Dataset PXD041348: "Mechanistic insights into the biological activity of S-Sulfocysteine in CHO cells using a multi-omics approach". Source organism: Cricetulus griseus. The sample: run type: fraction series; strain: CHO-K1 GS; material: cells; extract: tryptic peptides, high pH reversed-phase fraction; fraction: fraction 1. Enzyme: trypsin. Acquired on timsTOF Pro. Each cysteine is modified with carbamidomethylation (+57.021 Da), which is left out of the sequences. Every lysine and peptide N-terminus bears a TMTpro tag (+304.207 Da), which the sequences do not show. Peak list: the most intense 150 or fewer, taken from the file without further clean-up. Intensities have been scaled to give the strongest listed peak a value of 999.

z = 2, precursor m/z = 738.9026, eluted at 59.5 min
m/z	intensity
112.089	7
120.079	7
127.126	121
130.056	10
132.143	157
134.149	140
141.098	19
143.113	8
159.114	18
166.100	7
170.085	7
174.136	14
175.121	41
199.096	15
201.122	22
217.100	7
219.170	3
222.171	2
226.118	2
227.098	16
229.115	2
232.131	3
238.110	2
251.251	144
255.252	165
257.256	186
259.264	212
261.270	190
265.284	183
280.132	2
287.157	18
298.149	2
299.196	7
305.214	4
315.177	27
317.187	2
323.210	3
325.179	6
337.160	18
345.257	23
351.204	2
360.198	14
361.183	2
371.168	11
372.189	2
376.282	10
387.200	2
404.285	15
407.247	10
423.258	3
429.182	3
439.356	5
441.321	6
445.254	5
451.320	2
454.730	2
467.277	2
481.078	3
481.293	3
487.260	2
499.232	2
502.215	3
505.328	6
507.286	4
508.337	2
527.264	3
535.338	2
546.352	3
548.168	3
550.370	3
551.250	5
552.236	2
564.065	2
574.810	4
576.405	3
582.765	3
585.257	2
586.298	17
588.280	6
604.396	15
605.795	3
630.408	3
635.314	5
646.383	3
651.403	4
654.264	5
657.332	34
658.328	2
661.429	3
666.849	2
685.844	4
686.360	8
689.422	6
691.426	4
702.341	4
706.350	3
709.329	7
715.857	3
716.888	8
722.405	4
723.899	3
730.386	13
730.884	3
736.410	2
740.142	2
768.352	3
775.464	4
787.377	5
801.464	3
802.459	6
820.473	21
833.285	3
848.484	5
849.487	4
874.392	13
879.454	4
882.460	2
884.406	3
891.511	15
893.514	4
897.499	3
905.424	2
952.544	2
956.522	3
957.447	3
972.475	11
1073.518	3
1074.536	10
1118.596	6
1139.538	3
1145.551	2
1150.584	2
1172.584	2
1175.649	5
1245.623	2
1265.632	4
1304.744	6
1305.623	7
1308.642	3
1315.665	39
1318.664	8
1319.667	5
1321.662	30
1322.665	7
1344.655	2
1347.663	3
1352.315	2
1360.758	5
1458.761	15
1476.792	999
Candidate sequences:
* VTVSEAPEGQR	strong
Formula: C56[13C]7H106N16[15N]2O22
Precursor mass error: +0.1 ppm
Matched intensity: 48%
Backbone bonds with an ion: 8 of 10
Neutral mass: 1475.791 Da
Labelled peaks:
y1 175.121
y3 360.198
y5 586.298
y6 657.332
y9 972.475
y10 1073.518
b1 404.285
b2 505.328
b3 604.396
b4 691.426
b5 820.473
b6 891.511
y7-H2O 768.352
b5-H2O 802.459
a1 376.282
a3 576.405
parent-NH3²⁺ 730.386
parent 1476.792
tag ion 305.214
tag reporter 127.126
tag reporter 132.143
tag reporter 134.149
parent-NH3²⁺ 13C 730.884